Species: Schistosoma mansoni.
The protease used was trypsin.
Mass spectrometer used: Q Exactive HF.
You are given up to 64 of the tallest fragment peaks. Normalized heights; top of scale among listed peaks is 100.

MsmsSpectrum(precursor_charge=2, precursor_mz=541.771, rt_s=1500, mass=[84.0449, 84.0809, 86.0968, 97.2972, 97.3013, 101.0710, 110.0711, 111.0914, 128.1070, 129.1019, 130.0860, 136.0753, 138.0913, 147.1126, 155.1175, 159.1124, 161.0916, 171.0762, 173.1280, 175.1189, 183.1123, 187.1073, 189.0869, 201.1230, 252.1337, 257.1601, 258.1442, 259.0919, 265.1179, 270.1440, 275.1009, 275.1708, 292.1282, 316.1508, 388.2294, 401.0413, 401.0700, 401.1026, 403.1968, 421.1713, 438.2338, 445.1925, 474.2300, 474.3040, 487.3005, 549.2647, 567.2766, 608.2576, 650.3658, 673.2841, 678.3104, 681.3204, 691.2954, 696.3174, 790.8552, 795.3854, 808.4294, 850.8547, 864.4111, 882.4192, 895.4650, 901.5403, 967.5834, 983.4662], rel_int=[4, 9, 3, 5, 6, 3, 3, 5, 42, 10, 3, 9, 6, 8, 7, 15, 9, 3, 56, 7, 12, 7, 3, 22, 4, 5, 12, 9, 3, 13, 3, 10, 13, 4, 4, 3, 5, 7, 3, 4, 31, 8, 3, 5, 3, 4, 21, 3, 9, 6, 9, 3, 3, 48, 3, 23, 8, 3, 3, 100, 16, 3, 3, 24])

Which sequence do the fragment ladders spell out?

With m/z 541.771 and charge 2+, the precursor has a neutral mass of 1081.527 Da.

Stepping through the y ions from the C-terminus, beginning from water plus a proton (19.018):
y1 147.1126: +128.0948 = K
y2 275.1708: +128.0582 = Q
y3 438.2338: +163.0630 = Y
y4 567.2766: +129.0428 = E
y5 696.3174: +129.0408 = E
y6 795.3854: +99.0680 = V
y7 882.4192: +87.0338 = S
y8 983.4662: +101.0470 = T
From the last y ion to the intact peptide (MH+): 99.07 = V

VTSVEEYQK, calculated mass 1081.529 Da, is the peptide that was matched.

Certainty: confident
Identified fragments:
147.1126	y1
275.1708	y2
438.2338	y3
567.2766	y4
696.3174	y5
795.3854	y6
882.4192	y7
983.4662	y8
201.1230	b2
129.1019	y1-H2O
130.0860	y1-NH3
257.1601	y2-H2O
258.1442	y2-NH3
549.2647	y4-H2O
678.3104	y5-H2O
864.4111	y7-H2O
183.1123	b2-H2O
270.1440	b3-H2O
173.1280	a2
159.1124	int(SV-CO)
187.1073	int(SV)
259.0919	int(EE)
292.1282	int(YQ)
316.1508	int(SVE)
421.1713	int(EYQ)
445.1925	int(SVEE)
84.0449	E-H2O immonium
84.0809	K-NH3 immonium
101.0710	Q immonium
136.0753	Y immonium
Probably co-isolated: TSSGTYVVNR, charge 2, m/z 542.28; its peaks: y1 175.1189, b2 189.0869, y3 388.2294, y4 487.3005, y7 808.4294, y8 895.4650